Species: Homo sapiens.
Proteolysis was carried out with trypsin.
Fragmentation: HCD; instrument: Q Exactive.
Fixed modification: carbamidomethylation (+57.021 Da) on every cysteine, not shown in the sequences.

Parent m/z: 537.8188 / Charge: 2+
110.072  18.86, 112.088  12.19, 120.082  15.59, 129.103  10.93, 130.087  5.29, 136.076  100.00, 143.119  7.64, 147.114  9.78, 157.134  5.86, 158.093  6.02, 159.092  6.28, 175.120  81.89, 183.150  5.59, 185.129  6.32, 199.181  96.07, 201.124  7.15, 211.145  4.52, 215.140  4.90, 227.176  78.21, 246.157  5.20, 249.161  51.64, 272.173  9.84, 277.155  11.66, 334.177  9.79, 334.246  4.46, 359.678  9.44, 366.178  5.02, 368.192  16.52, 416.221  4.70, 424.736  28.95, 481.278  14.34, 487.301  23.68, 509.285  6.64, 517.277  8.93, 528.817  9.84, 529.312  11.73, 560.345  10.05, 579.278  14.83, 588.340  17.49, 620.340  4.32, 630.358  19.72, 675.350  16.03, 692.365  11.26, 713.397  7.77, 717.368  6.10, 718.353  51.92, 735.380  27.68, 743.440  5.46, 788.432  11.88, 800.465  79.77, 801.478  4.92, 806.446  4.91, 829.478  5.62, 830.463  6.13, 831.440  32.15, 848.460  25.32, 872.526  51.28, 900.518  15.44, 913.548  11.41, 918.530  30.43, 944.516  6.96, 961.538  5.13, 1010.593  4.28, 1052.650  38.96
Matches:
#1 LILPELQAR with a sodium ion in place of a proton (+21.982 Da) (unlocalised) (confidence 0.90)
From protein: Stimulator of interferon genes protein (STING1, Q86WV6); Protein's organism: Homo sapiens
Fragment assignments: 175.120 is y1, 246.157 is y2, 487.301 is y4, 735.380 is y6, 368.192 is y6^2, 848.460 is y7, 424.736 is y7^2, 961.538 is y8, 481.278 is y8^2, 227.176 is b2, 588.340 is b5, 829.478 is b7, 900.518 is b8, 158.093 is y1-17, 717.368 is y6-18, 718.353 is y6-17, 359.678 is y6-17^2, 830.463 is y7-18, 831.440 is y7-17, 416.221 is y7-17^2, 944.516 is y8-17, 199.181 is a2, 560.345 is a5, 872.526 is a8, 528.817 is precursor-18^2, 529.312 is precursor-17^2, 183.150 is LP-28 internal, 211.145 is LP internal, 112.088 is imm R-17